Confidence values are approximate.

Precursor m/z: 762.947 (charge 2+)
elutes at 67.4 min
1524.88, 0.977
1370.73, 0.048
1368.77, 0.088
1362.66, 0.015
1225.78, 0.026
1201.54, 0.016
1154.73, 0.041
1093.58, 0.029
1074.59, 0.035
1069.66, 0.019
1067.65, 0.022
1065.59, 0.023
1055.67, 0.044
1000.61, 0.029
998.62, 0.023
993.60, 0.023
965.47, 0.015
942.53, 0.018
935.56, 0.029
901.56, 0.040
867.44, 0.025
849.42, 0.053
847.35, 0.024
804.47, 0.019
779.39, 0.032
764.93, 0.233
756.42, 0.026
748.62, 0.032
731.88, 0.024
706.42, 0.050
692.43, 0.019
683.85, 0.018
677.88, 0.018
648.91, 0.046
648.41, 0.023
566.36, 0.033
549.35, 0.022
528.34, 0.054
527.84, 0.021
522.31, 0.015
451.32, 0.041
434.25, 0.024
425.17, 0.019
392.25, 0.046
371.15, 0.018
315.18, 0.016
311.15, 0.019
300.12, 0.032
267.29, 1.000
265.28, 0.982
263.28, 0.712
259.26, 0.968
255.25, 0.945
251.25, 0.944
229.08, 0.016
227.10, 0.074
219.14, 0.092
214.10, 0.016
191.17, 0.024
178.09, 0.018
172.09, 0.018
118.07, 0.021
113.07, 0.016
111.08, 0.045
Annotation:
mz,ion
451.32,y1
566.36,y2
1055.67,y4
528.34,y4²⁺
1154.73,y5
1225.78,y6
648.91,y7²⁺
706.42,y8²⁺
229.08,b2
300.12,b3
371.15,b4
1074.59,b8
942.53,b7-NH3
Best match: (ac)-ADAAVGK(tmtpro)DK(tmtpro) - 90%
Molecular formula: C54[13C]14H115N13[15N]4O21
Calculated mass: 1523.8805 Da
Bonds covered: 7 of 8
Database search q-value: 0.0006
Order taken from the database: G6-K7

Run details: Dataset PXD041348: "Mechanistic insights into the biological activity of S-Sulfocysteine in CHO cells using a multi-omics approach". Sample origin: Cricetulus griseus. Proteolytic enzyme: trypsin. MS used: timsTOF Pro.